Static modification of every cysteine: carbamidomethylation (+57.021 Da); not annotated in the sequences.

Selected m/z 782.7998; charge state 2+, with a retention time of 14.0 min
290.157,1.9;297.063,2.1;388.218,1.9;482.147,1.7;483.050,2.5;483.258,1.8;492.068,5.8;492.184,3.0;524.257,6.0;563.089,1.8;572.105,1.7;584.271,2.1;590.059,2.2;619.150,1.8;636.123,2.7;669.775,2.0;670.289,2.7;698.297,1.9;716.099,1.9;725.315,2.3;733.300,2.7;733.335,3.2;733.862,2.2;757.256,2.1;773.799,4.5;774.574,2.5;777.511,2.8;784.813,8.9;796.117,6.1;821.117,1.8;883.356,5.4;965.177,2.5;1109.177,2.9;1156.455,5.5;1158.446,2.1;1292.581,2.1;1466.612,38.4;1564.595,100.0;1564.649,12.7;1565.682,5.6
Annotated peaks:
m/z 524.257: y4
m/z 883.356: y7 +DED
m/z 1156.455: y10 +DGT
m/z 669.775: y12-H3PO4++
m/z 698.297: y13-H3PO4++
m/z 584.271: b7-H3PO4
m/z 773.799: precursor-H2O++
m/z 1564.595: precursor
Match: AGS[+79.9663]IDGTDEDPHDR
Reliability: 90%
Other contenders: n/a
Modifications: phosphorylation on S3
Molecular formula: C58H90N19O30P
Precursor error: +0.8 ppm
Explained intensity: 48%
Cleavages seen: 3 of 13
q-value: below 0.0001
Protein: U11/U12 small nuclear ribonucleoprotein 35 kDa protein (SNRNP35, Q16560)
Position in protein: 16-29
Precursor neutral mass: 1563.585 Da

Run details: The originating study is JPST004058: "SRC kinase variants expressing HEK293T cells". Derived from Homo sapiens. Experimental condition: strain: HEK293T; material: cell lysate; extract: TiO2 phosphopeptide enrichment. Digestion enzyme: trypsin.